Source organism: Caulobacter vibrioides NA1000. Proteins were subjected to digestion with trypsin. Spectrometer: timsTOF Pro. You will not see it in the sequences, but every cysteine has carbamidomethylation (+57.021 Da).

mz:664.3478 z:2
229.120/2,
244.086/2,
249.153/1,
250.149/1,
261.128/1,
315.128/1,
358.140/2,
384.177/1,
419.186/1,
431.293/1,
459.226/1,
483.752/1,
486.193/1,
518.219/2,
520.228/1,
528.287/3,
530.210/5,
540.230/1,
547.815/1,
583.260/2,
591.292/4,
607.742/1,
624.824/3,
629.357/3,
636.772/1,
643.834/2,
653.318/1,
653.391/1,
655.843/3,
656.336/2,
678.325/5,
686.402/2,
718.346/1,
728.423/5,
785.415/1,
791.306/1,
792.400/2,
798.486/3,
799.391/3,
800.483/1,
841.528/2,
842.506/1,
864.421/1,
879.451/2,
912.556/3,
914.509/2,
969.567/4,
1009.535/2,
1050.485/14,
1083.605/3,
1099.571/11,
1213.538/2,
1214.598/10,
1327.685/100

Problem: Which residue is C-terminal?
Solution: Lysine (K)

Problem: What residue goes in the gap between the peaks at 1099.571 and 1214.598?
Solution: The residue mass of aspartate (D) is 115.027, which matches the gap of 115.027.

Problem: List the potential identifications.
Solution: LDGEDLRPLGDK, 0.99

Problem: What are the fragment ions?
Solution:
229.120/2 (b2+),
244.086/2 (?),
249.153/1 (?),
250.149/1 (?),
261.128/1 (?),
315.128/1 (?),
358.140/2 (?),
384.177/1 (?),
419.186/1 (?),
431.293/1 (?),
459.226/1 (?),
483.752/1 (?),
486.193/1 (?),
518.219/2 (?),
520.228/1 (?),
528.287/3 (?),
530.210/5 (b5+),
540.230/1 (?),
547.815/1 (?),
583.260/2 (?),
591.292/4 (b11++),
607.742/1 (?),
624.824/3 (?),
629.357/3 (?),
636.772/1 (?),
643.834/2 (?),
653.318/1 (?),
653.391/1 (?),
655.843/3 (precursor-NH3++),
656.336/2 (?),
678.325/5 (?),
686.402/2 (?),
718.346/1 (?),
728.423/5 (?),
785.415/1 (?),
791.306/1 (?),
792.400/2 (?),
798.486/3 (y7+),
799.391/3 (b7+),
800.483/1 (?),
841.528/2 (?),
842.506/1 (?),
864.421/1 (?),
879.451/2 (?),
912.556/3 (?),
914.509/2 (?),
969.567/4 (?),
1009.535/2 (b9+),
1050.485/14 (?),
1083.605/3 (?),
1099.571/11 (y10+),
1213.538/2 (?),
1214.598/10 (y11+),
1327.685/100 (precursor+)

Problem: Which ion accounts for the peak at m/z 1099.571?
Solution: The ion y10+ accounts for m/z 1099.571: the last 10 residues (GEDLRPLGDK), charge 1+.

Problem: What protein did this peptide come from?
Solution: Pentapeptide repeat protein (CCNA_02342, A0A0H3CBU5), residues 272 to 283.